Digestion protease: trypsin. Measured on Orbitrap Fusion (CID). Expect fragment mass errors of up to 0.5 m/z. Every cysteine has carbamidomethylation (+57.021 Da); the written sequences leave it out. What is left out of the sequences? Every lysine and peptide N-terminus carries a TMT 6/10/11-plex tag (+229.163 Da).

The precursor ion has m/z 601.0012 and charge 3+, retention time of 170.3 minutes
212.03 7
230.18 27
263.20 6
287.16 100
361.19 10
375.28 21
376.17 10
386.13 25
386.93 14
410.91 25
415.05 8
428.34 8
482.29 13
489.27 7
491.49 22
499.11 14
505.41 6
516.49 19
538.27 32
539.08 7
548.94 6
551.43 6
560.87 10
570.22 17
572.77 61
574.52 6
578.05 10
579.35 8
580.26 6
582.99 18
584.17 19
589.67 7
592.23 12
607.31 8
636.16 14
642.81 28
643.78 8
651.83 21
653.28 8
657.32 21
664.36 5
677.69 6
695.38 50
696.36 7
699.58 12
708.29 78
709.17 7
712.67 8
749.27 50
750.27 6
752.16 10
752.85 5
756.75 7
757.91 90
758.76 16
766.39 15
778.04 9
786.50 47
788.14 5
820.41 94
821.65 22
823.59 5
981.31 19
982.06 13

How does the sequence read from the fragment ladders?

The neutral mass is 1799.982 Da for the 3+ precursor at m/z 601.0012.

y series (read from the C-terminus; start 19.018, water plus a proton):
y2 230.18: +211.16 = a gap that may be N + P (this step gives no order)
y3 287.16: +56.98 = G
y4 386.13: +98.97 = V
y5 499.11: +112.98 = L/I
y6 570.22: +71.11 = A
y7 657.32: +87.10 = S
y ion 981.31: +323.99 = an unresolved gap
MH+ - last y ion: 819.68 = an unresolved gap

b series (read from the N-terminus; start 1.007, a proton):
b1 361.19: +360.18 = M with the terminal +229.16
b2 489.27: +128.08 = Q
b3 636.16: +146.89 = F
b4 749.27: +113.11 = L/I
b5 820.41: +71.14 = A

Combined: MQFLA[gap 323.99]SALVG[gap 211.16]. These steps give only the mass of each gap. L stands for leucine or isoleucine, which have the same mass.

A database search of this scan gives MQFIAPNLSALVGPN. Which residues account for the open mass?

323.99 = PNL (calculated 324.180)
211.16 = PN (calculated 211.096)
Whole peptide: calculated 1799.981 Da, measured 1799.982.

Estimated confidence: 99%
Interpreted peaks: 212.03 = y2-H2O, 230.18 = y2, 287.16 = y3, 361.19 = b1, 386.13 = y4, 482.29 = y5-NH3 or y10-H2O 2+, 489.27 = b2, 499.11 = y5, 516.49 = b7 2+, 570.22 = y6, 572.77 = b8 2+, 607.31 = b9-H2O 2+, 636.16 = b3, 642.81 = b10-H2O 2+, 651.83 = b10 2+, 657.32 = y7, 699.58 = b11-H2O 2+, 708.29 = b11 2+, 749.27 = b4, 750.27 = b4 isotope, 757.91 = b12 2+, 786.50 = b13 2+, 820.41 = b5, 981.31 = y10